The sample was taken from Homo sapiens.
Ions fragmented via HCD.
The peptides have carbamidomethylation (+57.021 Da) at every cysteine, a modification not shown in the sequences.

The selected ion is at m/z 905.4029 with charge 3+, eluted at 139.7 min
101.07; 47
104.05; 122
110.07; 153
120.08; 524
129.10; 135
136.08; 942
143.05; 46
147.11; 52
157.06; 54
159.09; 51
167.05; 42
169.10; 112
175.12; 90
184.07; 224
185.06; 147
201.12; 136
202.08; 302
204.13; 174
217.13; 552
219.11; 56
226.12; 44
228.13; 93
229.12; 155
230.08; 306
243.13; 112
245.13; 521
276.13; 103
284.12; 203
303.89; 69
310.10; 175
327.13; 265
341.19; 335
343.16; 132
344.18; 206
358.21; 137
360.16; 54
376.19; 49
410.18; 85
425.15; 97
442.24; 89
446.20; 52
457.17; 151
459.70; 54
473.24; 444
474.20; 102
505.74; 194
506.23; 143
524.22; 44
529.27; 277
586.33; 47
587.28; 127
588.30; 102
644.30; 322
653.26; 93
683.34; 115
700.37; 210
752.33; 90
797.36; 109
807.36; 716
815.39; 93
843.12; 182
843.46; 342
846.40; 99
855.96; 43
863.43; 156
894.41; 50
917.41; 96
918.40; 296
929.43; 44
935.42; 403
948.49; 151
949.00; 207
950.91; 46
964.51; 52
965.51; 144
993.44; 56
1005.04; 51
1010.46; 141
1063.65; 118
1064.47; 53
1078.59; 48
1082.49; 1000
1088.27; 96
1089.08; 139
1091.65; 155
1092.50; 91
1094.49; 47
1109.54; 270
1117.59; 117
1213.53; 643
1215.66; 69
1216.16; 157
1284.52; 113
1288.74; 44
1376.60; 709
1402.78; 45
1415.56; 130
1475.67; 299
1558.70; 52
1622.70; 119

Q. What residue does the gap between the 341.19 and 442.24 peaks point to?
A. Gap of 101.05 observed, consistent with residue mass 101.05 for threonine (T).

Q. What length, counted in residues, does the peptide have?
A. Peptide length = 22 residues.

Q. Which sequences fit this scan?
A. NDPFIDLNYM[Oxidation]VYMFQYDSTHGK
P(correct): 98%

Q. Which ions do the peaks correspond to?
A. 1082.49 y9+, 136.08 Y immonium, 807.36 y7+, 1376.60 y11+, 1213.53 y10+, 217.13 int. PF-CO, 120.08 F immonium, 245.13 int. PF, 473.24 int. DPFI, 935.42 y8+, 341.19 y3+, 644.30 y6+, 230.08 b2+, 202.08 a2+, 1475.67 y12+, 918.40 y8-NH3+, 529.27 y5+, 327.13 b3+, 700.37 int. PFIDLN, 310.10 b3-NH3+, 204.13 y2+, 229.12 int. ID, 110.07 H immonium, 457.17 b4-NH3+, 358.21 int. PFI, 201.12 int. ID-CO, 129.10 y1-H2O+, 343.16 int. DLN, 587.28 b5+, 104.05 M immonium, 1622.70 y13+, 276.13 int. FQ, 474.20 b4+, 425.15 int. NYM[Oxidation], 917.41 y8-H2O+, 228.13 int. LN, 815.39 b7+, 1092.50 b9+, 442.24 y4+, 410.18 int. YM[Oxidation]V, 360.16 int. DPF, 459.70 y8-NH3++, 147.11 y1+, 1558.70 y13-CH4SO+, 446.20 a4+, 376.19 int. FID, 101.07 Q immonium, 586.33 int. PFIDL, 929.43 b8+